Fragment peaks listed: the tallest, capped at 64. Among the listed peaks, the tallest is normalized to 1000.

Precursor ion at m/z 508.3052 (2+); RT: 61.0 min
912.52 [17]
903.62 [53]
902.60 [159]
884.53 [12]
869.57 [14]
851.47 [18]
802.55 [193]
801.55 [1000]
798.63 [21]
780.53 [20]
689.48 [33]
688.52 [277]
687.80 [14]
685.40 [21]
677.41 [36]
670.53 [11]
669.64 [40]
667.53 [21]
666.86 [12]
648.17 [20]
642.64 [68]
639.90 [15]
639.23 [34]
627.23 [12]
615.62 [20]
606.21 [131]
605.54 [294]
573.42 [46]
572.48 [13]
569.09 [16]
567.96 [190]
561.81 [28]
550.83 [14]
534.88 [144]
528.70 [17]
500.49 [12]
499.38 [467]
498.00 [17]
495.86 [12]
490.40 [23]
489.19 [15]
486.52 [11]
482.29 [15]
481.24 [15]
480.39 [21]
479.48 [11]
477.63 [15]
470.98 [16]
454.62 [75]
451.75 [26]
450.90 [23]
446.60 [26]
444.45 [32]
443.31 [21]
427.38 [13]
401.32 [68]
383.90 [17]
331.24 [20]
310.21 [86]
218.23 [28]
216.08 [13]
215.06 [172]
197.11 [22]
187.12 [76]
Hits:
1. ITIDELIAK, confident, 99%
Monoisotopic mass: 1014.5961 Da
Bond coverage: 7 of 8
Protein match: S1 motif domain-containing protein (SAMN02745229_02969, A0A1M6AHX5)
Precursor neutral mass: 1014.596 Da
Stretches of unproven order: A8-K9
Labelled peaks:
912.52 [17] (?)
903.62 [53] (y8+i)
902.60 [159] (y8)
884.53 [12] (?)
869.57 [14] (?)
851.47 [18] (?)
802.55 [193] (y7+i)
801.55 [1000] (y7)
798.63 [21] (b7)
780.53 [20] (?)
689.48 [33] (y6+i)
688.52 [277] (y6)
687.80 [14] (?)
685.40 [21] (b6)
677.41 [36] (?)
670.53 [11] (?)
669.64 [40] (?)
667.53 [21] (b6-H2O)
666.86 [12] (?)
648.17 [20] (?)
642.64 [68] (?)
639.90 [15] (?)
639.23 [34] (?)
627.23 [12] (?)
615.62 [20] (?)
606.21 [131] (?)
605.54 [294] (?)
573.42 [46] (y5)
572.48 [13] (?)
569.09 [16] (?)
567.96 [190] (?)
561.81 [28] (?)
550.83 [14] (?)
534.88 [144] (?)
528.70 [17] (?)
500.49 [12] (?)
499.38 [467] (prec-H2O(2+))
498.00 [17] (?)
495.86 [12] (?)
490.40 [23] (?)
489.19 [15] (?)
486.52 [11] (?)
482.29 [15] (?)
481.24 [15] (?)
480.39 [21] (?)
479.48 [11] (?)
477.63 [15] (?)
470.98 [16] (?)
454.62 [75] (?)
451.75 [26] (?)
450.90 [23] (?)
446.60 [26] (?)
444.45 [32] (y4)
443.31 [21] (b4)
427.38 [13] (?)
401.32 [68] (y7(2+))
383.90 [17] (?)
331.24 [20] (y3)
310.21 [86] (b3-H2O)
218.23 [28] (y2)
216.08 [13] (?)
215.06 [172] (b2)
197.11 [22] (b2-H2O)
187.12 [76] (a2)

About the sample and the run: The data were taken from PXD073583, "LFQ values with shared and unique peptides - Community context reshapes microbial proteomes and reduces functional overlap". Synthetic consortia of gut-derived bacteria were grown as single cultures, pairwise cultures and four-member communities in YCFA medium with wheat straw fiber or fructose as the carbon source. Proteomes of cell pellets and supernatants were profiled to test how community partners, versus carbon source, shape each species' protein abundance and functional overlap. Cell pellets sonicated, proteins separated by SDS-PAGE with in-gel digestion, or S-Trap plus basic pH reversed-phase fractionation for pairwise pellets; supernatants enriched with StrataClean beads then gel. C18 nanoLC, CID data-dependent MS/MS on LTQ Orbitrap, Velos Pro or Elite. Recorded for this sample: medium: YCFA medium. The peptides result from digestion with trypsin. Spectra were acquired by CID fragmentation. Expect fragment mass errors of up to 0.5 m/z.